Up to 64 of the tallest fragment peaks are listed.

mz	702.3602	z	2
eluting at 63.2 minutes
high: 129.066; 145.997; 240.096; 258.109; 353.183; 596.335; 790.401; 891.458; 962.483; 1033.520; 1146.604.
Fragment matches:
* 790.401 = y8
* 962.483 = y10 +AT
* 1033.520 = y11 +A
* 1146.604 = y12 +I
* 258.109 = b2 +EQ
* 240.096 = b2-H2O
* 353.183 = b3-H2O
Possible peptides:
  EQIAATASISAADR, 90%
Mods: none | Error: +0.4 ppm | Bonds covered: 4 of 13 | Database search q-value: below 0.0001 | Protein: Chaperonin GroEL (groEL, A0A9R0UDX7) | Position in protein: 141-154 | Taxon: Amycolatopsis mediterranei | Order not shown by the fragments: E1-Q2, A5-T6, A7-R14

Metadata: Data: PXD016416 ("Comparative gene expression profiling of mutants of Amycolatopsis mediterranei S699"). The sample originates from Amycolatopsis mediterranei S699. Conditions of this sample: material: cells. Cleavage enzyme: trypsin. Data were collected on Q Exactive.